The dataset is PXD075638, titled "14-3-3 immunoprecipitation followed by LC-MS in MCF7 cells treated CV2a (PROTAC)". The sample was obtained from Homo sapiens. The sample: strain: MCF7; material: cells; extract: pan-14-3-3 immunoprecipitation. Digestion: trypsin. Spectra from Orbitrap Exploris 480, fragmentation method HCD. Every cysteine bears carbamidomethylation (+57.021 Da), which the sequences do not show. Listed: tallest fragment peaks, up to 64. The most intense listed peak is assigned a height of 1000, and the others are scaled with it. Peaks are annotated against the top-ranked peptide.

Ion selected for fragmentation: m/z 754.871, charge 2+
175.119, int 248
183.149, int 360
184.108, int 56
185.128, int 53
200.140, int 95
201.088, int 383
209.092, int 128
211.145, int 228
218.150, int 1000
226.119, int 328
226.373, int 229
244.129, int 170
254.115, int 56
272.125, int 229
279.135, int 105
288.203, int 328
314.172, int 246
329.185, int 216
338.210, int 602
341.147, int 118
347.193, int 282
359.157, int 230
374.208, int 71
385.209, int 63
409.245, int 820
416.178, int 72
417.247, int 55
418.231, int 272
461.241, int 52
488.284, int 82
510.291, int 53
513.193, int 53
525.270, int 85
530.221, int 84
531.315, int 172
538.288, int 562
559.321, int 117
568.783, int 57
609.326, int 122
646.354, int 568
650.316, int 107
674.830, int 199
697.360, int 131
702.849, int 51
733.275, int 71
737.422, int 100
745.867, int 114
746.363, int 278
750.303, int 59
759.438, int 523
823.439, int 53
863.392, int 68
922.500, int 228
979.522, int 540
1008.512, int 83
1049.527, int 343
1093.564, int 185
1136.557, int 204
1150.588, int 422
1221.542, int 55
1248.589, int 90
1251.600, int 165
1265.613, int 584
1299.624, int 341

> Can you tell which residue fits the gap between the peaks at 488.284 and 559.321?
The distance between the peaks is 71.037, which fits the residue mass of alanine (A), 71.037.

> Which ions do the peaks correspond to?
175.119: y1, 201.088: internal AE, 226.119: b2-18, 244.129: b2, 254.115: internal AAE-18, 272.125: internal AAE, 288.203: y2, 314.172: internal AEL, 341.147: b3-18, 359.157: b3, 385.209: internal AAEL, 416.178: b4, 417.247: y3, 488.284: y4, 513.193: b5-17, 530.221: b5, 559.321: y5, 646.354: y6, 697.360: y13^2+, 733.275: b7-17, 745.867: prec-18^2+, 746.363: prec-17^2+, 750.303: b7, 759.438: y7, 863.392: b8, 922.500: y8, 979.522: y9, 1093.564: y10, 1150.588: y11, 1221.542: b12, 1248.589: y12-17, 1265.613: y12

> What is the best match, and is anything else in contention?
DKDGNGYISAAELR
Conf.: 99%